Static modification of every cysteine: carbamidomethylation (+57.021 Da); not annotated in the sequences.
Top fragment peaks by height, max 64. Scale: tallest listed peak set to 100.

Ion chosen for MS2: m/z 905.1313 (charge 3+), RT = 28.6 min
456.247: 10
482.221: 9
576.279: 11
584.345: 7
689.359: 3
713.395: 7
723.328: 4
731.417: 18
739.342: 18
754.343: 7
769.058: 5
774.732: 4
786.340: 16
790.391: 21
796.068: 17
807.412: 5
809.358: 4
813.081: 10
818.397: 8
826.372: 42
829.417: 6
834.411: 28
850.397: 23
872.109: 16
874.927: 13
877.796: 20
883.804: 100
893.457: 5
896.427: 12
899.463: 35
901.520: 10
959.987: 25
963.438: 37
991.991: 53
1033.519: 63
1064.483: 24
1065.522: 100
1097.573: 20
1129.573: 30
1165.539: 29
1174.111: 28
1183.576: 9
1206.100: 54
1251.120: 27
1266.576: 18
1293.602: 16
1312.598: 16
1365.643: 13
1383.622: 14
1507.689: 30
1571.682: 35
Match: VLDQKFGIIKGTM[Oxidation]TTTHSYTGDQR
Est. probability: 99%
Not ruled out: nothing close
Modifications: oxidation on M13
Chemical formula: C117H189N33O39S
Calculated monoisotopic mass: 2712.3541 Da
Mass error: +6.6 ppm
Cleavages seen: 17 of 23
Measured neutral mass: 2712.372 Da
Order not shown by the fragments: G7-I8, G11-M13, T20-D22, Q23-R24
Explained peaks: y19^2+ = 1065.52 | precursor-CH4SO^3+ = 883.80 | y19-CH4SO^2+ = 1033.52 | b22^2+ = 1206.10 | y18^2+ = 991.99 | y7 = 826.37 | y8 = 963.44 | y14 = 1571.68 | precursor-NH3^3+ = 899.46 | y14-CH4SO = 1507.69 | y20^2+ = 1129.57 | y10 = 1165.54 | y22^3+ = 834.41 | y22^2+ = 1251.12 | y18-CH4SO^2+ = 959.99 | y9 = 1064.48 | y15^2+ = 850.40 | y20-CH4SO^2+ = 1097.57 | b6 = 731.42 | y11 = 1266.58 | y6 = 739.34 | y21^3+ = 796.07 | y23^3+ = 872.11 | y14^2+ = 786.34 | y5 = 576.28 | b4 = 456.25 | b8 = 901.52 | y8^2+ = 482.22 | y15-CH4SO^2+ = 818.40 | y14-CH4SO^2+ = 754.34 | b5 = 584.35 | b6-H2O = 713.40 | y7-NH3 = 809.36

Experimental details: Organism: Arabidopsis thaliana. Thylakoids pelleted from leaf homogenate; plastoglobules released by sonication and floated on sucrose, lyophilized; SDS-PAGE, lanes cut into 7 or 9 slices, in-gel trypsin digestion; label-free nano-LC-MS/MS on Q Exactive. The sample: strain: Col-0; time: 2.5 weeks growth; medium: soil, 16 hour photoperiod. The sample was digested using trypsin. Data acquired on Q Exactive.